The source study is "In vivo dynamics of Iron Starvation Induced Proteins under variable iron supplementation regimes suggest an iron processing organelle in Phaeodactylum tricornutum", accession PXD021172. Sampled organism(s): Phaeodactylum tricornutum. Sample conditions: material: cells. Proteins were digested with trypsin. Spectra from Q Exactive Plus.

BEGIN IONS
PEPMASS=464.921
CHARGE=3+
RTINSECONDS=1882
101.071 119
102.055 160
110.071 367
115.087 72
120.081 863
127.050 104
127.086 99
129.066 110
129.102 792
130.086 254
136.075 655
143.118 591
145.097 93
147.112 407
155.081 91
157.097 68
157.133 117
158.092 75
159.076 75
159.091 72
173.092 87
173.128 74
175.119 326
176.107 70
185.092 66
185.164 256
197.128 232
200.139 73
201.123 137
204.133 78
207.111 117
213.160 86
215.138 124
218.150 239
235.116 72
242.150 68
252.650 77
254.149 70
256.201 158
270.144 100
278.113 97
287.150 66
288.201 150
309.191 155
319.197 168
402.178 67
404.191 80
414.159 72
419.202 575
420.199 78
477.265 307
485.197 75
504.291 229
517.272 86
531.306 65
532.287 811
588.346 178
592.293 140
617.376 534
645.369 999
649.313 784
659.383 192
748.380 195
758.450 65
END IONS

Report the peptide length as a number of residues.
Its length is 13 residues.

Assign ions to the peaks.
120.081 → F immonium
129.102 → y1-H2O
130.086 → y1-NH3
145.097 → internal-TA-CO
147.112 → y1
155.081 → internal-TA-H2O
157.097 → internal-VG
159.076 → internal-GT
173.092 → internal-TA
185.164 → internal-IV-CO
200.139 → y2-H2O
201.123 → y2-NH3
213.160 → internal-IV
218.150 → y2
287.150 → b2-NH3
319.197 → y3
402.178 → b3-NH3
419.202 → b3
477.265 → y5
504.291 → a4
532.287 → b4
592.293 → y6
617.376 → a5
645.369 → b5
649.313 → y7
748.380 → y8

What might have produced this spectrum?
FRDLIVGDGTTAK (confidence 99%)